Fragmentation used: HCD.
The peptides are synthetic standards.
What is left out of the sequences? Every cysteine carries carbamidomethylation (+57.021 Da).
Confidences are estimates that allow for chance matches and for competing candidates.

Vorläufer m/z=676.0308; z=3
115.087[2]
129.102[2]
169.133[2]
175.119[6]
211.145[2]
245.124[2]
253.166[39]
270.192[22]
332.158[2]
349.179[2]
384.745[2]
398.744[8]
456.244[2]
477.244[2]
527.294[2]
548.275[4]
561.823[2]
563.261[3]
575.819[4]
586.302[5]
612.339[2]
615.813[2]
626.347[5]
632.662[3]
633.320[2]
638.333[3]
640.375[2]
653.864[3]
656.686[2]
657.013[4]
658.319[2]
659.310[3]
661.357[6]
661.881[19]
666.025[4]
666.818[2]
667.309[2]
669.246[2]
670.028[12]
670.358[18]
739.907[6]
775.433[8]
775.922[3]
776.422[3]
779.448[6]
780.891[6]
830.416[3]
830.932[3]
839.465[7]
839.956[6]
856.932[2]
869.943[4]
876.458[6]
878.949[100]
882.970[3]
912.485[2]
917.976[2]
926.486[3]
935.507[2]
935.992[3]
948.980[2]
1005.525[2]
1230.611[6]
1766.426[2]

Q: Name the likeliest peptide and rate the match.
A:
1. LRPVSSRPQETVQAQSSR (99%)

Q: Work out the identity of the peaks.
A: 175.12: y1; 245.12: y2-NH3; 253.17: b2-NH3; 270.19: b2; 332.16: y3-NH3; 349.18: y3; 398.74: b7^2; 477.24: y4; 527.29: internal PVSSR; 548.28: y5; 575.82: b10^2; 586.30: y16^3; 615.81: y11^2; 626.35: b11^2; 638.33: y17^3; 640.38: b6; 658.32: y6-H2O; 659.31: y6-NH3; 670.03: parent-H2O^3; 670.36: parent-NH3^3; 739.91: b13^2; 775.43: b14^2; 779.45: b7-NH3; 780.89: y14^2; 830.42: y15^2; 830.93: b15-NH3^2; 839.47: b15^2; 869.94: y16-H2O^2; 876.46: y8; 878.95: y16^2; 882.97: b16^2; 917.98: b17-NH3^2; 926.49: b17^2; 1230.61: y11